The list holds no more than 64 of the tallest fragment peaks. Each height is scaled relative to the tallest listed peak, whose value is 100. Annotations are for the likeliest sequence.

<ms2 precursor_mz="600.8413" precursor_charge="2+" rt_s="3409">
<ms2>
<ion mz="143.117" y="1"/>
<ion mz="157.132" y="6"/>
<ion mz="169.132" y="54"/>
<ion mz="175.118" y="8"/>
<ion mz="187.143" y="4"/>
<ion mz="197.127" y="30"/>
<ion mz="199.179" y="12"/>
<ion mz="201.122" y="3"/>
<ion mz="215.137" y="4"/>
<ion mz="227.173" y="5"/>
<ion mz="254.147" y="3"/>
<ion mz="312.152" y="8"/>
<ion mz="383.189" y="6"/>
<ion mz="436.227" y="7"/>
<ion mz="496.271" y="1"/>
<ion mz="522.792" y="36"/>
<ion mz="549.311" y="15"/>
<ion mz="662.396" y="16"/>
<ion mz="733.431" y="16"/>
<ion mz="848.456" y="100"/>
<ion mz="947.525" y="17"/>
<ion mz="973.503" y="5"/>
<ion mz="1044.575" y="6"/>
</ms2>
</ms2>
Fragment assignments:
848.46,y_8
169.13,internal VP-CO
522.79,y_10^2
197.13,internal VP
947.53,y_9
733.43,y_7
662.40,y_6
549.31,y_5
199.18,internal IL-CO
312.15,internal PVD
175.12,y_1
436.23,y_4
1044.58,y_10
383.19,internal PVDA
227.17,internal IL
254.15,b_3
496.27,internal PVDAI
Leading candidate: GVPVDAILFGGR
Certainty: low
Other candidates: GVPVDAIIFGGR - low
Observed mass: 1199.668 Da

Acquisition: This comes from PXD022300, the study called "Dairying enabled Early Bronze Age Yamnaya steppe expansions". Calculus decalcified in EDTA; proteins digested with trypsin by filter-aided sample preparation or SP3; C18 StageTip cleanup; nanoLC-MS/MS on a C18 HSS T3 column, data-dependent HCD on a Q Exactive HF or a Q Exactive. Experimental condition: organism: Homo sapiens; material: dental calculus (ancient). Proteolysis was carried out with trypsin. Spectra were acquired on Q Exactive HF.